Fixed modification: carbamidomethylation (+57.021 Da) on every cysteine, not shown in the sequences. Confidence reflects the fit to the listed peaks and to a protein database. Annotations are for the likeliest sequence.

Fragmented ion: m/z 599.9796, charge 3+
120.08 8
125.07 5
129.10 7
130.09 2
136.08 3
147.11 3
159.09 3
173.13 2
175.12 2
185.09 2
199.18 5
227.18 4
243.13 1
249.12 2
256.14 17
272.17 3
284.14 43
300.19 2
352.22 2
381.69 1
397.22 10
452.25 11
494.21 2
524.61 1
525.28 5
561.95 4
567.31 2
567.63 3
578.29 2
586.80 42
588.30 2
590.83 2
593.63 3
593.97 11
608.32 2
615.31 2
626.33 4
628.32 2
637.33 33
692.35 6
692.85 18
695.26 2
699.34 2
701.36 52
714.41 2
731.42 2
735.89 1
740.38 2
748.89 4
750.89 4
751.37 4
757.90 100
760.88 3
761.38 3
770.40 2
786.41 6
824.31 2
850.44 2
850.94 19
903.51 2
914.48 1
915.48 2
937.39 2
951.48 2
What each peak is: 175.12 (y1 +R); 352.22 (y6++); 903.51 (y8 +AE); 452.25 (y8++); 586.80 (y11++ +PGD); 637.33 (y12++ +T); 701.36 (y13++ +Q); 757.90 (y14++ +I); 850.94 (y15++ +W); 567.63 (y15+++); 284.14 (b2 +PW); 397.22 (b3 +I); 525.28 (b4 +Q); 626.33 (b5 +T); 578.29 (y11-NH3++); 628.32 (y12-H2O++); 692.35 (y13-H2O++); 692.85 (y13-NH3++); 748.89 (y14-H2O++); 608.32 (b5-H2O); 256.14 (a2); 593.97 (prec-H2O+++); 243.13 (int. EL); 159.09 (imm. W)
Shortlist:
1. PWIQTPGDAELTRTGR [99%]
Mods: none | Elemental formula: C78H124N24O25 | Calculated mass: 1796.9169 Da | Mass error: +0.0 ppm | Bond coverage: 8 of 15 | Measured neutral mass: 1796.917 Da | Order taken from the database: P6-D8, A9-E10, L11-G15

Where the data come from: The sample: run type: standard. Frag. method: HCD. The peptides are synthetic standards.